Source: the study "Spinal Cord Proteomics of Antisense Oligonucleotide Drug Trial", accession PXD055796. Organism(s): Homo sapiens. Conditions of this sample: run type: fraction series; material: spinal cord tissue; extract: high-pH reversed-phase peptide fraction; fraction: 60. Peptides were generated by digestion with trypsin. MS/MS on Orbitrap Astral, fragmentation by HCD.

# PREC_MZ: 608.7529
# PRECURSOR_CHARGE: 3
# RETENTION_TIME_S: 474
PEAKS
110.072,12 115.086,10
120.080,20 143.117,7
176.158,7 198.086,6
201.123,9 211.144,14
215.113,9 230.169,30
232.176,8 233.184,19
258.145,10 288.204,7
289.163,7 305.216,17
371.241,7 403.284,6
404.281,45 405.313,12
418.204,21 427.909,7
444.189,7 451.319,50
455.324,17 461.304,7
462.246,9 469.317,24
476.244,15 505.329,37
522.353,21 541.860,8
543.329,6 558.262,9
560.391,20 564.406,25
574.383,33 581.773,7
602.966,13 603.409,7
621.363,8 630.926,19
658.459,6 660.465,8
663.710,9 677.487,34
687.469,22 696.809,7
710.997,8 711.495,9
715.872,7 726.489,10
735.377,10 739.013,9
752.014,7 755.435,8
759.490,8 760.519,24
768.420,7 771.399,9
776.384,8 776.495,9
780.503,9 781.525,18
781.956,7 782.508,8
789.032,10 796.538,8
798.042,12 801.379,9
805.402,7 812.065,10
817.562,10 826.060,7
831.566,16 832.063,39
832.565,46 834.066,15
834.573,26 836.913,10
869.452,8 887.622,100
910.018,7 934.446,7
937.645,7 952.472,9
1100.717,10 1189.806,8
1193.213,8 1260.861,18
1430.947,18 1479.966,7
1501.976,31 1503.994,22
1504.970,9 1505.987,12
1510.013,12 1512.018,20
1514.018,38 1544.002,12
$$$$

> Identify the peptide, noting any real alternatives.
[TMTpro]-VTK[TMTpro]PLLLK[TMTpro]
Estimated confidence: confident

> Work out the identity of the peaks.
305.216 is tag ion; 404.281 is b1; 451.319 is y1; 469.317 is b3^2; 505.329 is b2; 564.406 is y2; 574.383 is b5^2; 630.926 is b6^2; 660.465 is y6^2; 677.487 is y3; 687.469 is b7^2; 710.997 is y7^2; 711.495 is y7^2 13C; 887.622 is y5; 937.645 is b3; 1260.861 is b6